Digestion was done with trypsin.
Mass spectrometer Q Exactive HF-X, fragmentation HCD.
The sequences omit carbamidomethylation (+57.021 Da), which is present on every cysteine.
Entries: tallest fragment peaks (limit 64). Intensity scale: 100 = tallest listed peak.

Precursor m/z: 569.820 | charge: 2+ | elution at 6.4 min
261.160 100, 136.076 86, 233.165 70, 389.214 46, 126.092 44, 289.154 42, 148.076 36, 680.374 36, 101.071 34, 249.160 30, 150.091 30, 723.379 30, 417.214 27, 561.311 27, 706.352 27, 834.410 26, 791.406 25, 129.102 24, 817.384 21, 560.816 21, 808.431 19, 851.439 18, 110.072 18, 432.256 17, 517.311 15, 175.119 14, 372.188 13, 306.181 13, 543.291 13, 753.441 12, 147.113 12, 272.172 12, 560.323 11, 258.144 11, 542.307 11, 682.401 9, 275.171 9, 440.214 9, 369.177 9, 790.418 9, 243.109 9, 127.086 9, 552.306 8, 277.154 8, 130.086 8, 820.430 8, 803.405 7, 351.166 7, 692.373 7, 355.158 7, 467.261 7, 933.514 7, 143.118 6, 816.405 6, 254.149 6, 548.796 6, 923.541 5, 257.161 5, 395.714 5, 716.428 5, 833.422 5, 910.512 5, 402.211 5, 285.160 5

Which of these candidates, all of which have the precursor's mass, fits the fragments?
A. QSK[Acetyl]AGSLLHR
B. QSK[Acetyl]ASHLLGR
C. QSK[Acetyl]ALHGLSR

Best fit: C

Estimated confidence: almost certain
Ion assignments:
- y1 +R, 175.119
- y4 +GLS, 432.256
- y5++ +H, 285.160
- y6 +L, 682.401
- y7 +A, 753.441
- y8 +K[Acetyl], 923.541
- b3-NH3, 369.177
- b4-NH3, 440.214
- b5-H2O, 552.306
- b5-NH3++, 277.154
- a1, 101.071
- prec-H2O++, 560.816
- prec-NH3++, 561.311
- imm(H), 110.072
- imm(K(ac)-NH3), 126.092
- imm(K(ac)), 143.118